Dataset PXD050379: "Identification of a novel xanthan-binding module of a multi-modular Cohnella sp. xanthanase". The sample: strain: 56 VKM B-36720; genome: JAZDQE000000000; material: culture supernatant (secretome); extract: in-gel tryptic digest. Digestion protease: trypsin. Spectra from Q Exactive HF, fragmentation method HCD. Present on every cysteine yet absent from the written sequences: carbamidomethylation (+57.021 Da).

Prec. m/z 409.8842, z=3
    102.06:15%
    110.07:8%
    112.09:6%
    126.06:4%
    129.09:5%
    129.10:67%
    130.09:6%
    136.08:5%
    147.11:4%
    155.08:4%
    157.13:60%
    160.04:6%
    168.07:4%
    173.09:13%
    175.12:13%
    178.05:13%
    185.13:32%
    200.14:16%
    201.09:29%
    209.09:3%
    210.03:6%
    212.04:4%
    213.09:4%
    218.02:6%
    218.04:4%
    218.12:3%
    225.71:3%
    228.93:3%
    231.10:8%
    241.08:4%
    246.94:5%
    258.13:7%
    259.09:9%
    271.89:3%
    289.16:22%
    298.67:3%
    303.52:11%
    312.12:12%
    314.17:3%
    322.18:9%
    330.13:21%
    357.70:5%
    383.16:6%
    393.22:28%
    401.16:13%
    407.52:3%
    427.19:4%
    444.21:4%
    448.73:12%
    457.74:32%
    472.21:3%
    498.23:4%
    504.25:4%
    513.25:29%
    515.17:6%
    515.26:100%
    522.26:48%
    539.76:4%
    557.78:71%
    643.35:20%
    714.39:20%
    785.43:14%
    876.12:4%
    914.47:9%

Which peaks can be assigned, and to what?
| m/z | ion |
|---|---|
| 175.12 | y1 +R |
| 289.16 | y2 +N |
| 515.26 | y4 +PE |
| 258.13 | y4++ |
| 643.35 | y5 +K |
| 322.18 | y5++ |
| 714.39 | y6 +A |
| 357.70 | y6++ |
| 785.43 | y7 +A |
| 393.22 | y7++ |
| 914.47 | y8 +E |
| 457.74 | y8++ |
| 522.26 | y9++ +E |
| 557.78 | y10++ +A |
| 185.13 | b2 +LA |
| 314.17 | b3 +E |
| 498.23 | y4-NH3 |
| 448.73 | y8-H2O++ |
| 513.25 | y9-H2O++ |
| 157.13 | a2 |
| 173.09 | internal-AE-CO |
| 200.14 | internal-AK |
| 201.09 | internal-AE |
| 231.10 | internal-EE-CO |
| 241.08 | internal-EE-H2O |
| 259.09 | internal-EE |
| 312.12 | internal-AEE-H2O |
| 330.13 | internal-AEE |
| 102.06 | immonium E |
| 112.09 | immonium R-NH3 |

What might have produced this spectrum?
LAEEAAKPENR
Certainty: high

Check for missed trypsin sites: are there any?
No site was missed.

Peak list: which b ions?
b2 and b3.

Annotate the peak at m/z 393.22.
Peak at m/z 393.22, assigned y7++: the last 7 residues (AAKPENR), charge 2+.